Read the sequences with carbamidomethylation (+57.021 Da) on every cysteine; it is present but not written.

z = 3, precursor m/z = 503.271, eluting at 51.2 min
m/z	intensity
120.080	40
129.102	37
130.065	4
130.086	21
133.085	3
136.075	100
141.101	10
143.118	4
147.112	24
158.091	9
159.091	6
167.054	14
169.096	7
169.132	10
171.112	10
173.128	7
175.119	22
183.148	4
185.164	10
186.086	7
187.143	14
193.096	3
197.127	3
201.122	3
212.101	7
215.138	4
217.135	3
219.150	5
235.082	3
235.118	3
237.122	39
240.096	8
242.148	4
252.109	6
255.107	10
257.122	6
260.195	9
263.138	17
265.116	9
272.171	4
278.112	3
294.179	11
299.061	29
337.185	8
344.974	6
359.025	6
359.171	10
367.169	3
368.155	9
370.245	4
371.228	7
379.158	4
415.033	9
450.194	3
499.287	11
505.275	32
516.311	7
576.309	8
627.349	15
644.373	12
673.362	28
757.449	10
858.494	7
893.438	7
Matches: {"TYNASITLQQQLK": "confident, 99%"}
Mods: none
Chemical formula: C66H110N18O22
Theoretical neutral mass: 1506.8042 Da
Share of listed intensity explained: 42%
Backbone bonds with an ion: 9 of 12
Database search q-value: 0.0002
Source protein: DNA topoisomerase 1 (Top1, Q04750)
Protein positions: 593-605
Residues the ladder does not order: T1-Y2, S5-I6
Ion assignments: 129.102 (y1-H2O+) | 130.086 (y1-NH3+) | 136.075 (Imm-Y) | 147.112 (y1+) | 237.122 (a2+) | 260.195 (y2+) | 265.116 (b2+) | 370.245 (y3-H2O+) | 371.228 (y3-NH3+) | 379.158 (b3+) | 450.194 (b4+) | 499.287 (y4-NH3+) | 516.311 (y4+) | 627.349 (y5-NH3+) | 644.373 (y5+) | 757.449 (y6+) | 858.494 (y7+)

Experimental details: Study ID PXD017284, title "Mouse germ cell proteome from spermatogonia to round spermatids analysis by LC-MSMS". Taxonomy: Mus musculus. The sample: material: male germ cells; fraction: fraction 4. Proteolysis: trypsin. Recorded with HCD fragmentation (instrument: Q Exactive HF).